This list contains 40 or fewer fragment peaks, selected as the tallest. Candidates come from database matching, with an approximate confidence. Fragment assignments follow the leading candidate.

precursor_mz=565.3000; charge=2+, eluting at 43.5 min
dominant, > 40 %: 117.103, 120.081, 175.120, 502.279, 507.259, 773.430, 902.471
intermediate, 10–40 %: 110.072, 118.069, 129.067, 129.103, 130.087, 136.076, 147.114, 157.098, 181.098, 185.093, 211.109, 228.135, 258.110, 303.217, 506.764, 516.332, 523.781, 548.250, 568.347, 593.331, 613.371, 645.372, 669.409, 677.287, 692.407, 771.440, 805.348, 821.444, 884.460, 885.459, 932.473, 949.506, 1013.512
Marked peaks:
175.120  y1 +R
303.217  y2 +K
516.332  y4 +NV
645.372  y5 +E
773.430  y6 +Q
902.471  y7 +E
228.135  b2 +VQ
884.460  y7-H2O
1013.512  y8-NH3
506.764  y8-H2O(2+)
507.259  y8-NH3(2+)
211.109  b2-NH3
Interpretation: VQEQENVKR (confidence 99%)
Calculated monoisotopic mass: 1128.5887 Da | Matched intensity: 38% | Measured neutral mass: 1128.585 Da | Termini: one end was not made by the enzyme

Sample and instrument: Proteolysis: trypsin. Fragmentation: HCD.